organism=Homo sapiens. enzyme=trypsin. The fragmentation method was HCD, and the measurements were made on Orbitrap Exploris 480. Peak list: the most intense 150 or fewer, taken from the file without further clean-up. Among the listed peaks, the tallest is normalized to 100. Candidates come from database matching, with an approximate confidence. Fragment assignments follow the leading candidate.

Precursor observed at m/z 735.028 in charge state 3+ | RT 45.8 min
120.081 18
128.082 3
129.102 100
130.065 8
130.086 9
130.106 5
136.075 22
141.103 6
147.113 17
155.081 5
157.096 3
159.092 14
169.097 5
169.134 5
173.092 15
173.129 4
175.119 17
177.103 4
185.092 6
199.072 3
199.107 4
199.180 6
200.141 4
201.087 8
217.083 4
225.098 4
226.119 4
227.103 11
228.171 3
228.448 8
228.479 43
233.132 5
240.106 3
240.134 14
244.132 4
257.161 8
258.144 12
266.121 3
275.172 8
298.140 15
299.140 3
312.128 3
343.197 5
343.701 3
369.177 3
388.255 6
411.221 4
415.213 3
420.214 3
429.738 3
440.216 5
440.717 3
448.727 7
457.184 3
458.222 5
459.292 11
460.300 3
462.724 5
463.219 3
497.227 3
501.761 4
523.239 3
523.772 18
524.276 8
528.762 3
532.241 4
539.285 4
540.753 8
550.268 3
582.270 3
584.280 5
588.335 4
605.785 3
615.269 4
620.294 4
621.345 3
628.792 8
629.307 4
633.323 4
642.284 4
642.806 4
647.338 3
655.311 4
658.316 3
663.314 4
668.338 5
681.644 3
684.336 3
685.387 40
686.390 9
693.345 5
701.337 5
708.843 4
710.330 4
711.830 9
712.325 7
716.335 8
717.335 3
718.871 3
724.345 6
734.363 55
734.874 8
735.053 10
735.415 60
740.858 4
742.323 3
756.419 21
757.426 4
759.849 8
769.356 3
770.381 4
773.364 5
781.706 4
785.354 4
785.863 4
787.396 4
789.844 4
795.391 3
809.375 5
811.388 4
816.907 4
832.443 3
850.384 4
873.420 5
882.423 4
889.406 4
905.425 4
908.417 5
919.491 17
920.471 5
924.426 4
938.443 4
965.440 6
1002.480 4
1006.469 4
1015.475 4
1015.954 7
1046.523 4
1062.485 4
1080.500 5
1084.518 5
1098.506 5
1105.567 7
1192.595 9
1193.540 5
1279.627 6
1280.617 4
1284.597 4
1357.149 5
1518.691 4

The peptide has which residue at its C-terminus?
Lysine (K)

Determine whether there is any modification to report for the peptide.
None to report.

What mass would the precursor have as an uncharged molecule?
Take the m/z, subtract 1.00728, multiply what remains by 3, and you get 2202.062 Da.

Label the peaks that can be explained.
y1 = 147.11, y2 = 275.17, y3 = 388.26, y4 = 459.29, y5 = 588.34, y6 = 685.39, y6 2+ = 343.20, y7 = 756.42, y8 = 919.49, y9 = 1105.57, y10 = 1192.60, y11 = 1279.63, y12 2+ = 708.84, y15 2+ = 873.42, y17 3+ = 668.34, b2 = 201.09, b4 = 458.22, b7 = 787.40, b8 = 924.43, b8 2+ = 462.72, b10 = 1098.51, b11 = 1284.60, b11 2+ = 642.81, b13 = 1518.69, b13 2+ = 759.85, b16 2+ = 908.42, y1-H2O = 129.10, y1-NH3 = 130.09, y2-H2O = 257.16, y2-NH3 = 258.14, b4-H2O = 440.22, b9-H2O 2+ = 497.23, b10-H2O = 1080.50, b10-H2O 2+ = 540.75, a2 = 173.09, int. APE = 298.14, int. SHS = 312.13, int. APEA = 369.18, int. PEAL = 411.22, int. PEALQ = 539.29, imm. Y = 136.08, imm. W = 159.09, y1-H2O isotope = 130.11, int. APE isotope = 299.14, y6 2+ isotope = 343.70, y4 isotope = 460.30, y6 isotope = 686.39, y7 isotope = 757.43

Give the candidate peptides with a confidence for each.
- AEKELESHSSWYAPEALQK (firm, 99%)